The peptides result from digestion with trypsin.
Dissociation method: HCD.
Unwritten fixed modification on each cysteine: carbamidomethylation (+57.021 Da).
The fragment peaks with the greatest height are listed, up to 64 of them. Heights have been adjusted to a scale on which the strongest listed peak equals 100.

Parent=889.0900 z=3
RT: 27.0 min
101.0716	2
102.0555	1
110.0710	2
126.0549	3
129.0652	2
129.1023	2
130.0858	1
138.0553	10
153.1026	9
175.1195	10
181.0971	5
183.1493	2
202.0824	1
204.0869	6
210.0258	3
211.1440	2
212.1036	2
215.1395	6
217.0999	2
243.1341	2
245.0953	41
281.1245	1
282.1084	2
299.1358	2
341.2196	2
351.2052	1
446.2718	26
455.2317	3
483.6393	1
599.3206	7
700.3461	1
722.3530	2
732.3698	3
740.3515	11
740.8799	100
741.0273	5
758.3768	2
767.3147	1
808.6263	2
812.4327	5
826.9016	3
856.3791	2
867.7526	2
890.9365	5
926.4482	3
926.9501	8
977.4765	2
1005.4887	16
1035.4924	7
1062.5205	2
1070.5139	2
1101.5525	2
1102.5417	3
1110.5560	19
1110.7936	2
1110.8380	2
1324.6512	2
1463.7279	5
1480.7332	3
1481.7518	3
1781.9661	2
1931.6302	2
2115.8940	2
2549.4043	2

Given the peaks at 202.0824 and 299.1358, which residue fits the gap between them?
The gap amounts to 97.0534; the matching residue is proline (P) at residue mass 97.0528.

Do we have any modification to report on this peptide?
Yes, report oxidation on M4.

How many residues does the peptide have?
Residues: 27.

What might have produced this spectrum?
NSPM[Oxidation]PLGTAQGDPGEAGTRPGPDASLR (99%)

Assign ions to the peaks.
imm(Q) = 101.0716, imm(E) = 102.0555, int AG = 129.0652, y1 = 175.1195, int PL-CO = 183.1493, b2 = 202.0824, int PL = 211.1440, int PM[Oxidation]-CO = 217.0999, int PM[Oxidation] = 245.0953, b3-H2O = 281.1245, b3-NH3 = 282.1084, b3 = 299.1358, y4 = 446.2718, int PM[Oxidation]PL = 455.2317, y12²⁺ = 599.3206, y15-NH3²⁺ = 732.3698, y15²⁺ = 740.8799, y8 = 812.4327, y17²⁺ = 826.9016, y18²⁺ = 890.9365, y19²⁺ = 926.4482, y21²⁺ = 1005.4887, y23-H2O²⁺ = 1101.5525, y23²⁺ = 1110.5560, y15-NH3 = 1463.7279

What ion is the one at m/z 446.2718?
The ion at m/z 446.2718 is y4, corresponding to the last 4 residues (ASLR), charge 1+.

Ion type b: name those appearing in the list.
b2 and b3.

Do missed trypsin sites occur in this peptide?
None present.

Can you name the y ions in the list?
y1, y4, y8, y12, y15, y17, y18, y19, y21 and y23.